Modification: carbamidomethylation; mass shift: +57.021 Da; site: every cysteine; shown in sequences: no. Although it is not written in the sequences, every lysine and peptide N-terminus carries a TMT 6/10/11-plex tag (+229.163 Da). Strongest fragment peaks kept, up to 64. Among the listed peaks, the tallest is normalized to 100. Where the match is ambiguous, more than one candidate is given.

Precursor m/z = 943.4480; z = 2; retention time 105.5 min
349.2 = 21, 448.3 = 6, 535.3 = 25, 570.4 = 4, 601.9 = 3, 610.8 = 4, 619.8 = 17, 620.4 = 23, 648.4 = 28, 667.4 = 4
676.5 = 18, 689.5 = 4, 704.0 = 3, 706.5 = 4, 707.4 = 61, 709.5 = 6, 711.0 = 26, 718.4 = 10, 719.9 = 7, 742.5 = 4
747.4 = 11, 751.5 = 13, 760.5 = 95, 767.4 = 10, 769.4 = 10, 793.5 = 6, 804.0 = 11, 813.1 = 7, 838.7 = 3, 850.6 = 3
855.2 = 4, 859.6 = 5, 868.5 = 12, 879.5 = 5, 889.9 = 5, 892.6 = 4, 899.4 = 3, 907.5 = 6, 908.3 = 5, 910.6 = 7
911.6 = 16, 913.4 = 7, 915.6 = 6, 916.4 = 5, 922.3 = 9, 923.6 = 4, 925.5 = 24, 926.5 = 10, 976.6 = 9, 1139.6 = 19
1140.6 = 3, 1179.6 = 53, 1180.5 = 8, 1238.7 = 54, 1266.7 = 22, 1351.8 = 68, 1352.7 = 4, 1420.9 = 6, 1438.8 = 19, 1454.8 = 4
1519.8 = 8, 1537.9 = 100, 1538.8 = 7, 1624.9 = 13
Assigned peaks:
349.2  y3 +SEN
448.3  y4 +V
535.3  y5 +S
648.4  y6 +L
747.4  y7 +V
910.6  y8 +Y
1179.6  y11 +PGD
1266.7  y12 +S
1454.8  y14 +ST
620.4  b4
707.4  b5 +S
976.6  b8 +PGD
1139.6  b9 +Y
1238.7  b10 +V
1351.8  b11 +L
1438.8  b12 +S
1537.9  b13 +V
1624.9  b14 +S
892.6  y8-H2O
689.5  b5-H2O
1420.9  b12-H2O
1519.8  b13-H2O
1140.6  b9 isotope
1180.5  y11 isotope
1352.7  b11 isotope
1538.8  b13 isotope
Hits:
1. DSSTSPGDYVLSVSEN [almost certain]
Mods: only the fixed ones
Backbone bonds with an ion: 10 of 15
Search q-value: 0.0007
Source protein: Adapter molecule crk (CRK, P46108)
Residues: 39-54
Organism: Homo sapiens
Neutral mass: 1884.881 Da
Peptide ends: one end was not made by the enzyme
Residues whose order the peaks leave open: D1-S2, S3-T4, P6-D8, E15-N16

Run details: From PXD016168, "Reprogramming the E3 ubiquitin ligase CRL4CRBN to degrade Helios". Organism(s): Homo sapiens. Conditions of this sample: run type: fraction series; strain: Jurkat; material: cells; health: T-cell acute lymphoblastic leukemia cell line; time: 4 hours; tmt channels: vehicle (DMSO) x3, ALV1 1 µM, ALV2 1 µM; fraction: 18. Proteins were proteolysed with trypsin. These are CID spectra acquired on Orbitrap Fusion Lumos. MS2 resolution: low (0.5 m/z tolerance).